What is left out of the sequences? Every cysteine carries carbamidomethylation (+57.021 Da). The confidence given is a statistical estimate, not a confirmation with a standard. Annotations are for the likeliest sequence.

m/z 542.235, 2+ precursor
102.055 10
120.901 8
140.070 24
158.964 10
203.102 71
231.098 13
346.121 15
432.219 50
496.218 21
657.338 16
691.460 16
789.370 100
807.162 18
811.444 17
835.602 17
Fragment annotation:
m/z 102.055: imm. E
m/z 203.102: a2+
m/z 231.098: b2+
m/z 346.121: b3+
m/z 432.219: y4-CH4SO+
m/z 496.218: y4+
m/z 789.370: y7-CH4SO+
Possible peptides:
  TEDEISSM(ox)R	90%
Modified residues: oxidation on M8; Chemical formula: C41H70N12O20S; Calculated mass: 1082.4550 Da; Share of listed intensity explained: 69%; Cleavages seen: 3 of 8; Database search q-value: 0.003; From protein: DNA-directed RNA polymerase subunit alpha (rpoA, S6A255); Location: 298-306; Residues the ladder does not order: T1-E2, E4-I5, S6-R9

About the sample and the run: Recorded for this sample: organism: Treponema pedis; material: cell pellet. Proteolysis: trypsin. Mass spectrometer: Q Exactive.